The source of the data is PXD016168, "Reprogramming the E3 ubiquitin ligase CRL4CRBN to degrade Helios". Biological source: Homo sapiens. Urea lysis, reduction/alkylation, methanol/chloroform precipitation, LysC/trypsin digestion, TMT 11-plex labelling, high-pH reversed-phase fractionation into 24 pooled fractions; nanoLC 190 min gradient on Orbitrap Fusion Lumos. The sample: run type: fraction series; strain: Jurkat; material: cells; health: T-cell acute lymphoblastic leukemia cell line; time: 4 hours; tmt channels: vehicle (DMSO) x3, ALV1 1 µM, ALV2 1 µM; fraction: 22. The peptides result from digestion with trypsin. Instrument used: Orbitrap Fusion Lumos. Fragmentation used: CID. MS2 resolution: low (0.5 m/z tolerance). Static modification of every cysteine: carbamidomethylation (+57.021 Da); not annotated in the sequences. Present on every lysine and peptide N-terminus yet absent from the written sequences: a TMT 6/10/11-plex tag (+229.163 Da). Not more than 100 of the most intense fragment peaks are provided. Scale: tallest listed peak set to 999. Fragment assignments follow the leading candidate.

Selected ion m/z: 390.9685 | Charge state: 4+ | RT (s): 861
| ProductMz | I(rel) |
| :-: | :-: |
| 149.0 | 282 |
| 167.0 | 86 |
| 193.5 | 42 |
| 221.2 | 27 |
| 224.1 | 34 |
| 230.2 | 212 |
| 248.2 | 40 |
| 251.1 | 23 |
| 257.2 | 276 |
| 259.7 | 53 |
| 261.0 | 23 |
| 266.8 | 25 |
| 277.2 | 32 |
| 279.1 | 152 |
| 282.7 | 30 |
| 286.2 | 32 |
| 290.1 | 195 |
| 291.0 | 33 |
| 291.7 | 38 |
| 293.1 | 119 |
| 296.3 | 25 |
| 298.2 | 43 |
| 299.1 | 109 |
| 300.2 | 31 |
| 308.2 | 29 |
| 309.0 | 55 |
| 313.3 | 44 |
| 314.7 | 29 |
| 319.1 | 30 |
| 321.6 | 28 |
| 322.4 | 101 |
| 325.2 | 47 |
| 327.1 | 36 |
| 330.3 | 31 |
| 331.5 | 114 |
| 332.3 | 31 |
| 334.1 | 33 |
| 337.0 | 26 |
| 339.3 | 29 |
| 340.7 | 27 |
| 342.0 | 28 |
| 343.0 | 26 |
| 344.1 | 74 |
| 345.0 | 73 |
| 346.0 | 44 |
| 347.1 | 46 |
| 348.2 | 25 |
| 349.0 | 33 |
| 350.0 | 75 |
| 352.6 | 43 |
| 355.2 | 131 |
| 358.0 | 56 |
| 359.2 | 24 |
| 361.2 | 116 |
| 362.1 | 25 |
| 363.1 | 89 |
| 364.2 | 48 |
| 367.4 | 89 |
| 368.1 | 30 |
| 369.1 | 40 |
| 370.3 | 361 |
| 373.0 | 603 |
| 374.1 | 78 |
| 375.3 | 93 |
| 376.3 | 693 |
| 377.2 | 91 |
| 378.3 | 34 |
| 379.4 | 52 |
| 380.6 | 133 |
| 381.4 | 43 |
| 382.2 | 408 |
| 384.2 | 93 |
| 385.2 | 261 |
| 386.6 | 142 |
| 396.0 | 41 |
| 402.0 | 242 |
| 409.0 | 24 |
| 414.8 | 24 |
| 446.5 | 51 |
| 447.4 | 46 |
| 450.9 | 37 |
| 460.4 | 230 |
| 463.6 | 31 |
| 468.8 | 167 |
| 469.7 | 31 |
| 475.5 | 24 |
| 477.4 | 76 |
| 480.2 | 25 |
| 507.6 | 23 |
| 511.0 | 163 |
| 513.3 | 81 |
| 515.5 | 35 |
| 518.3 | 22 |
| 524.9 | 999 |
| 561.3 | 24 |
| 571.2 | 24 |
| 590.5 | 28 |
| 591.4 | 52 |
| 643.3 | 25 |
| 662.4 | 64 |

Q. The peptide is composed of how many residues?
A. The peptide has 8 residues.

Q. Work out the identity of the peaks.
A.
322.4  b3^2
376.3  y1
377.2  y1 13C
513.3  y2
643.3  b3

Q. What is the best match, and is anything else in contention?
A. RQEEFEHK
Confidence in the match: 90%

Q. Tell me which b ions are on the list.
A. b3.

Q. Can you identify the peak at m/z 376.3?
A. m/z 376.3 represents y1, namely the last residue (K), charge 1+.

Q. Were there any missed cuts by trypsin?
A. Missed after R1; count 1.